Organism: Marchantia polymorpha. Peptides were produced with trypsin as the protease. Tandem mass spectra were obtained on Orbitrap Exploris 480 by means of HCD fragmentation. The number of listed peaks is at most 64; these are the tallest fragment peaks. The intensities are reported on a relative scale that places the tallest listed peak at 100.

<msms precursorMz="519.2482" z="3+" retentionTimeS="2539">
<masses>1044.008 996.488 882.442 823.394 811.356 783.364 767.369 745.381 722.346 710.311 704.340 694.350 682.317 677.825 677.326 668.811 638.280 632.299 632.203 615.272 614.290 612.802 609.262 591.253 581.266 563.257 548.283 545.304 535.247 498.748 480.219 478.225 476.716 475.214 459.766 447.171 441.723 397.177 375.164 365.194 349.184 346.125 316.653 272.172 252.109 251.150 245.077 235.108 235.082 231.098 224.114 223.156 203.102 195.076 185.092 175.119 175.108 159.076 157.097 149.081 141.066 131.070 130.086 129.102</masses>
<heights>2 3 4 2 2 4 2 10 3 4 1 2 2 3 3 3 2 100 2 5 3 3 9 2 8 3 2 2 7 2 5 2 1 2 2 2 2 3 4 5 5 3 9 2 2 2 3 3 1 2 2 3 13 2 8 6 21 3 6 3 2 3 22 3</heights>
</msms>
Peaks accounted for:
- 175.119: y1 +R
- 349.184: y3 +SS
- 478.225: y4 +E
- 535.247: y5 +G
- 632.299: y6 +P
- 316.653: y6++
- 745.381: y7 +I
- 882.442: y8 +H
- 441.723: y8++
- 996.488: y9 +N
- 498.748: y9++
- 612.802: y11++ +DI
- 677.326: y12++ +E
- 203.102: b2 +TT
- 447.171: b4 +ED
- 811.356: b7 +INH
- 614.290: y6-H2O
- 615.272: y6-NH3
- 668.811: y12-NH3++
- 185.092: b2-H2O
- 397.177: b7-H2O++
- 175.108: a2
- 783.364: a7
- 223.156: internal-HI-CO
- 224.114: internal-NH-CO
- 231.098: internal-TE
- 245.077: internal-ED
- 251.150: internal-HI
- 252.109: internal-NH
- 346.125: internal-TED
- 365.194: internal-INH
- 480.219: internal-DINH
- 677.825: y12++ isotope
Candidate: TTEDINHIPGESSR
Match probability: 99%
Alternatives: none
Calculated mass: 1554.7274 Da
Error: -3.0 ppm
Intensity explained: 70%
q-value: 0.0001
Neutral mass: 1554.723 Da